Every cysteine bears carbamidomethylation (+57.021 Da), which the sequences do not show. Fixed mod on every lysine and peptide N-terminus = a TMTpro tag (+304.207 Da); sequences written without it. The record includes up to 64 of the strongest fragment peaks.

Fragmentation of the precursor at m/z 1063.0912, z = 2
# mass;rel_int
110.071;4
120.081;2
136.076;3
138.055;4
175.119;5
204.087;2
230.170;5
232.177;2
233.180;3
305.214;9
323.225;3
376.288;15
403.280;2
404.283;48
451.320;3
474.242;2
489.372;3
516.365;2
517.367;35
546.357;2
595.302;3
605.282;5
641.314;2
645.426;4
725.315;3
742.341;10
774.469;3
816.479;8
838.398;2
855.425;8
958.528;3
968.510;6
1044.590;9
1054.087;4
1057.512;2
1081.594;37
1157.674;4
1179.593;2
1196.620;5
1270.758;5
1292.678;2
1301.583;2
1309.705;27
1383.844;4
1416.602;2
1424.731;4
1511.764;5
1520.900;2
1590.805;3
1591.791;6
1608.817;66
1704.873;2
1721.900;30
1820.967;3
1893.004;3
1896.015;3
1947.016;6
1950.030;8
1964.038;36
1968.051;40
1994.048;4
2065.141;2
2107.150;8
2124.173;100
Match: VLPSDLDLLLHMNNAR [99%]
Formula: C87[13C]7H158N24[15N]2O27S
Intensity explained: 59%
Source protein: Protein THEM6 (Them6, Q5XIE1)
Position in protein: 54-69
Species: Rattus norvegicus
Precursor neutral mass: 2124.168 Da
Order taken from the database: N13-A15
Peak assignments:
1608.817 → y14
404.283 → b1
1081.594 → y9
517.367 → b2
1721.900 → y15
1309.705 → y11
376.288 → a1
742.341 → y6
305.214 → tag ion
1044.590 → b7
816.479 → b5
855.425 → y7
1591.791 → y14-17
968.510 → y8
175.119 → y1
1196.620 → y10
1511.764 → y13
1270.758 → b9
605.282 → y5
1157.674 → b8
1383.844 → b10
110.071 → Imm-H
1424.731 → y12
1054.087 → precursor-18^2
489.372 → a2
725.315 → y6-17
1590.805 → y14-18
1704.873 → y15-17
474.242 → y4
1179.593 → y10-17
1520.900 → b11
1292.678 → y11-17
838.398 → y7-17
641.314 → int PSDLDL

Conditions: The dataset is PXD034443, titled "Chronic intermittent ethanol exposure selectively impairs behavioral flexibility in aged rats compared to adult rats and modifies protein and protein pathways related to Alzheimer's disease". The sample derives from Rattus norvegicus. Recorded for this sample: material: hippocampus; time: aged (70 weeks old at start); tmt mix: ethanol gavage and water gavage rats; fraction: 10. enzyme=trypsin. MS used: Q Exactive HF.